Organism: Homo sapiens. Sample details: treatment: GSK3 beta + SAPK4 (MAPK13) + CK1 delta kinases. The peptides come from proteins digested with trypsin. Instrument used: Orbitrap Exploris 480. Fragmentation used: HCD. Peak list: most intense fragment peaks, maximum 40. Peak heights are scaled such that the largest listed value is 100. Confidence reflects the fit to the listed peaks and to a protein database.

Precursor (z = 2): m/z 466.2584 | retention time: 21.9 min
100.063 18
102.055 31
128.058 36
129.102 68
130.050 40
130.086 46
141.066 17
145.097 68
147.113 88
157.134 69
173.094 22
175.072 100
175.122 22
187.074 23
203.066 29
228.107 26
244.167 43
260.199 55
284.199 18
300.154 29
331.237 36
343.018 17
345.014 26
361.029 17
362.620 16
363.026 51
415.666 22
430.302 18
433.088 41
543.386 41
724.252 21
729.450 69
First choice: DSGELVAIK - confident
Molecular formula: C40H70N10O15
Theoretical neutral mass: 930.5022 Da
Mass error: +0.0 ppm
Explained intensity: 51%
Bonds covered: 6 of 8
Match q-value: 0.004
Protein: Glycogen synthase kinase-3 beta (GSK3B, P49841)
Position in protein: 77-85
Measured neutral mass: 930.502 Da
Ion assignments: 175.07 -> a2, 147.11 -> y1, 729.45 -> y7, 129.10 -> y1-H2O, 260.20 -> y2, 130.09 -> y1-NH3, 543.39 -> y5, 331.24 -> y3, 102.06 -> imm. E, 300.15 -> GEL internal, 203.07 -> b2, 430.30 -> y4, 284.20 -> LVA internal